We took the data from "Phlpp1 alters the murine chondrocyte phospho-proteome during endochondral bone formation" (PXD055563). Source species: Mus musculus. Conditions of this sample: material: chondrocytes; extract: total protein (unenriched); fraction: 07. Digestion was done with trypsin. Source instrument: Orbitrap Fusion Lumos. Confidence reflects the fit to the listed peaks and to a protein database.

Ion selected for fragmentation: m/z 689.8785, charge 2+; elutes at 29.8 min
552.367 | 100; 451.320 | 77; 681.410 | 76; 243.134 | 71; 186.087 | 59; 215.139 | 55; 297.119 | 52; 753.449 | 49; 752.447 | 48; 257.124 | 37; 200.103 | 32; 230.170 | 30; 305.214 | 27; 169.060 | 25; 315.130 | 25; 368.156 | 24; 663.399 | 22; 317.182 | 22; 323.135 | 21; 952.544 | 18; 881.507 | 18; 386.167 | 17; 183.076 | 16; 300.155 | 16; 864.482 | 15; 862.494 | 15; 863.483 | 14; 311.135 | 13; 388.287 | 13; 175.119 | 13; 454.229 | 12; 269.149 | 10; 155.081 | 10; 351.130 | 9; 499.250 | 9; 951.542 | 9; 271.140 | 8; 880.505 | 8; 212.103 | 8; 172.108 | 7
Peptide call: LEGQAQAETK(+304.21), confident
Molecular formula: C52[13C]7H100N14[15N]2O21 | Precursor mass error: -0.0 ppm | Share of listed intensity explained: 72% | Bond coverage: 8 of 9 | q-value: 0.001 | Observed mass: 1377.742 Da
Fragment assignments:
| m/z | ion |
|---|---|
| 172.108 | internal QA-CO |
| 186.087 | internal GQ |
| 200.103 | internal QA |
| 215.139 | a2 |
| 243.134 | b2 |
| 257.124 | internal GQA |
| 271.140 | internal AQA |
| 297.119 | internal EGQ-H2O |
| 300.155 | b3 |
| 305.214 | tag ion |
| 315.130 | internal EGQ |
| 386.167 | internal EGQA |
| 451.320 | y1 |
| 499.250 | b5 |
| 552.367 | y2 |
| 663.399 | y3-H2O |
| 681.410 | y3 |
| 752.447 | y4 |
| 862.494 | y5-H2O |
| 863.483 | y5-NH3 |
| 864.482 | y5-NH3 isotope |
| 880.505 | y5 |
| 951.542 | y6 |